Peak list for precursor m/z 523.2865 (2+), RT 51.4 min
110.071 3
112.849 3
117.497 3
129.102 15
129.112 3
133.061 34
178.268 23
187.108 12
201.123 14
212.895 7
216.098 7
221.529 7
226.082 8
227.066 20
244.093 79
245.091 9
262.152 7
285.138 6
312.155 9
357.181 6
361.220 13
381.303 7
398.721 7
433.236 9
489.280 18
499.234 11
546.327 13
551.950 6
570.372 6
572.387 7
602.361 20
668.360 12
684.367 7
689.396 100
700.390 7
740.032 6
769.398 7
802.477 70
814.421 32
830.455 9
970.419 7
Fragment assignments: y_6 at 689.396, b_2 at 244.093, y_7 at 802.477, y_5 at 602.361, b_2-NH3 at 227.066, y_4 at 489.280, IS internal at 201.123, y_3 at 361.220, VS internal at 187.108, b_2-H2O at 226.082, y_2 at 262.152, a_2 at 216.098, b_3 at 357.181
Peptide: DQISLQVSR 99%
Modifications: none; Formula: C43H76N14O16; Error: +2.0 ppm; Intensity explained: 58%; Protein's organism: Homo sapiens; Stretches of unproven order: D1-Q2, S8-R9

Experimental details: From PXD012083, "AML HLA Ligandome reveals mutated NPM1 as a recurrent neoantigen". This sample is of Homo sapiens origin. Conditions of this sample: clinical group: acute myeloid leukemia; extract: HLA-bound peptides (immunoprecipitation). Data were acquired on peptides that had not been treated with a protease. Fragmentation method: HCD.